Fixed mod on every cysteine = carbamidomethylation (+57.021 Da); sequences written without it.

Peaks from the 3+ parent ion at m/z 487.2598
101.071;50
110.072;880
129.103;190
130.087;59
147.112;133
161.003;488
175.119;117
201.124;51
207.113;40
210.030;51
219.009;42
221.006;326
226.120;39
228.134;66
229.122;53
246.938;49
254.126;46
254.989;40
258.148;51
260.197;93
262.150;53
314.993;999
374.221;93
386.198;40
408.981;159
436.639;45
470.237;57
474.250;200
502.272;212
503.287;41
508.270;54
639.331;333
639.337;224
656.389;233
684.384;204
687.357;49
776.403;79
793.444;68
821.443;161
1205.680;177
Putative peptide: RYPGPLHHQAQR
Estimated confidence: 99%
Alternative assignments: none found
Modified residues: none
Formula: C64H98N24O16
Precursor error: -1.2 ppm
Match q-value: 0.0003
From protein: ELAV-like protein 4 (Elavl4, O09032)
Position in protein: 237-248
Taxon: Rattus norvegicus
Observed mass: 1458.758 Da
Order not fixed by the main ion series: R1-G4, P5-L6, A10-Q11
Peaks accounted for: 175.119 is y1; 374.221 is y3; 502.272 is y4; 639.331 is y5; 776.403 is y6; 474.250 is b4; 684.384 is b6; 821.443 is b7; 656.389 is a6; 793.444 is a7; 639.337 is internal PGPLHH; 101.071 is immonium Q; 110.072 is immonium H

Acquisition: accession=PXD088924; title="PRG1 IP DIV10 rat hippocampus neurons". Biological source: Rattus norvegicus. Conditions of this sample: material: primary hippocampal neurons, immunoprecipitate; time: 10 days in vitro. Protease: trypsin. Data were collected on Q Exactive HF-X. Fragments with a clear isotope pattern were recalculated as singly charged ions.